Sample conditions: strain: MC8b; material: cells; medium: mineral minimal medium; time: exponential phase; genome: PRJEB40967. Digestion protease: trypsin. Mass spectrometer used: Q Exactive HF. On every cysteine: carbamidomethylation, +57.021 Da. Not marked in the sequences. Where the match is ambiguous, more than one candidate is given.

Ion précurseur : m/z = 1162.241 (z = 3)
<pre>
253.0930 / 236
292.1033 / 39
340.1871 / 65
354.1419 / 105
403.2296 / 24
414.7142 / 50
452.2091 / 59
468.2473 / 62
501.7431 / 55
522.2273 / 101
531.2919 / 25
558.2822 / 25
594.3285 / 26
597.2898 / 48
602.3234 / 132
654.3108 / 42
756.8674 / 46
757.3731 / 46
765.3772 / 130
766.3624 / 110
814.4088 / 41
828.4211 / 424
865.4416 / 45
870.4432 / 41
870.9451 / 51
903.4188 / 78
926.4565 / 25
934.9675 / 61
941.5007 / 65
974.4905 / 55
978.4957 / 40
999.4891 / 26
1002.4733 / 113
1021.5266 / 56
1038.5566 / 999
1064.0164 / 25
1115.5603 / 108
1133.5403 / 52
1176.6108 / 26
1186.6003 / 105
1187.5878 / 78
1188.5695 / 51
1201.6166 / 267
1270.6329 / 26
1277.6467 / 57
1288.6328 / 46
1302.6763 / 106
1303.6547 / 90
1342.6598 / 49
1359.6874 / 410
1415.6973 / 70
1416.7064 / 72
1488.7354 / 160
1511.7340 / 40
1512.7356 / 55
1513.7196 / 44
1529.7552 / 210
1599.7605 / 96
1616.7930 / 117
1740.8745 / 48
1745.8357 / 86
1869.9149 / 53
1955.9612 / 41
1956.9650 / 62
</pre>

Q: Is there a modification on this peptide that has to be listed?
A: Nope.

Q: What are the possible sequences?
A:
1. HDTPAPFHVLATQNPLEQEGTYPLPEAQLDR (0.99)

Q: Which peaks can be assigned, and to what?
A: [(253.09, "b2"), (340.19, "internal PLE"), (354.14, "b3"), (403.23, "y3"), (414.71, "y7^2"), (452.21, "b8^2"), (468.25, "internal PLEQ"), (501.74, "b9^2"), (522.23, "b5"), (531.29, "y4"), (558.28, "b10^2"), (597.29, "internal PLEQE"), (602.32, "y5"), (654.31, "internal PLEQEG"), (756.87, "b14-NH3^2"), (757.37, "b14-NH3^2 M+1"), (765.38, "b14^2"), (766.36, "b7"), (828.42, "y7"), (870.44, "b16^2"), (870.95, "b16^2 M+1"), (903.42, "b8"), (926.46, "b17-NH3^2"), (934.97, "b17^2"), (941.50, "y8"), (974.49, "a9"), (978.50, "y17^2"), (1002.47, "b9"), (1021.53, "y9-NH3"), (1038.56, "y9"), (1115.56, "b10"), (1133.54, "b21-H2O^2"), (1186.60, "b11"), (1201.62, "y10"), (1302.68, "y11"), (1342.66, "y12-NH3"), (1359.69, "y12"), (1415.70, "b13"), (1416.71, "b13 M+1"), (1488.74, "y13"), (1511.73, "b14-H2O"), (1512.74, "b14-NH3"), (1529.76, "b14"), (1599.76, "y14-NH3"), (1616.79, "y14"), (1745.84, "y15"), (1955.96, "y17"), (1956.97, "y17 M+1")]

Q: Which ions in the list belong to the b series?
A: b2, b3, b5, b7, b8, b9, b10, b11, b13, b14, b16 and b17.

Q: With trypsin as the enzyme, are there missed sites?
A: The peptide contains none.

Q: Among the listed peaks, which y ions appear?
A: y3, y4, y5, y7, y8, y9, y10, y11, y12, y13, y14, y15 and y17.